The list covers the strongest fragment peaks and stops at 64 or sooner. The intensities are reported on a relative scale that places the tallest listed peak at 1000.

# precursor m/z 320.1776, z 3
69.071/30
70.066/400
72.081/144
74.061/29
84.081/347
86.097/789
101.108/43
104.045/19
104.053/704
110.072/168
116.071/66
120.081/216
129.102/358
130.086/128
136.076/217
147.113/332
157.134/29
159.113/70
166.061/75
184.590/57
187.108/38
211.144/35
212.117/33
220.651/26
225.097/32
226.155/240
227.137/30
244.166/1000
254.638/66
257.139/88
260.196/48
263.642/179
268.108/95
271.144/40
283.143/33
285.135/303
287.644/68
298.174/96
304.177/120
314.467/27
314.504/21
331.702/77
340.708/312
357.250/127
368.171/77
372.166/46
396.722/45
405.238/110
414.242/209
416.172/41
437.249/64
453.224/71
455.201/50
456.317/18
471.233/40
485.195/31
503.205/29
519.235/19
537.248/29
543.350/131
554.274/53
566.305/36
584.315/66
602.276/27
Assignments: 147.113 (y1 +K), 74.061 (y1++), 244.166 (y2 +P), 357.250 (y3 +I), 456.317 (y4 +V), 543.350 (y5 +S), 340.708 (y6++ +H), 414.242 (y7++ +F), 416.172 (b3 +MFH), 503.205 (b4 +S), 602.276 (b5 +V), 129.102 (y1-H2O), 130.086 (y1-NH3), 226.155 (y2-H2O), 227.137 (y2-NH3), 331.702 (y6-H2O++), 405.238 (y7-H2O++), 485.195 (b4-H2O), 314.504 (precursor-NH3+++), 159.113 (internal SV-CO), 187.108 (internal SV), 211.144 (internal IP), 225.097 (internal HS), 257.139 (internal FH-CO), 285.135 (internal FH), 372.166 (internal FHS), 437.249 (internal HSVI), 471.233 (internal FHSV), 70.066 (immonium P), 72.081 (immonium V), 84.081 (immonium K-NH3), 86.097 (immonium L/I), 101.108 (immonium K), 104.053 (immonium M), 110.072 (immonium H), 120.081 (immonium F)
Proposed sequence: MFHSVIPK
Reliability: 99%
Mods: none | Elemental formula: C45H71N11O10S | Monoisotopic mass: 957.5106 Da | Intensity explained: 79% | Cleavages seen: 7 of 7 | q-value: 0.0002 | Protein's organism: Psylliodes chrysocephalus

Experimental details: The sample was prepared from Psylliodes chrysocephalus. Conditions of this sample: material: whole body, adult females (pool of 4). Enzymatic digestion was performed using trypsin. Run on Q Exactive, fragmented with HCD.